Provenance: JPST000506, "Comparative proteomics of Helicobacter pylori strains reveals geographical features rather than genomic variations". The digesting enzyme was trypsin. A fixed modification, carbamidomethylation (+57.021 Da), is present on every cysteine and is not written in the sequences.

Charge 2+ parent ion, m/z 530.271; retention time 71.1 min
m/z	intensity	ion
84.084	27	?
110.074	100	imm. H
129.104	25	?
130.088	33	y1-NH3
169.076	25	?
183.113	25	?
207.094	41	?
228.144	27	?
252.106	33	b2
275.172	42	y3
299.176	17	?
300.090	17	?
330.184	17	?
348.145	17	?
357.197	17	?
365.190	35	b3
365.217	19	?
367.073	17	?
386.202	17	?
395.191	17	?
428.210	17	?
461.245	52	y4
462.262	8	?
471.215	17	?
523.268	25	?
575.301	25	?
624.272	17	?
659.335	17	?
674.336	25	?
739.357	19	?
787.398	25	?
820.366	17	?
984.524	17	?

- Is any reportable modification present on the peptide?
  No, there is none to report.

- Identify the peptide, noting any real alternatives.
  HNLAYWGAK
P(correct): 90%

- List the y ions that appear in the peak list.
  y3 and y4.

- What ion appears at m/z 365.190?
  The m/z 365.190 peak is b3, meaning the first 3 residues (HNL), charge 1+.

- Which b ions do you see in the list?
  b2 and b3.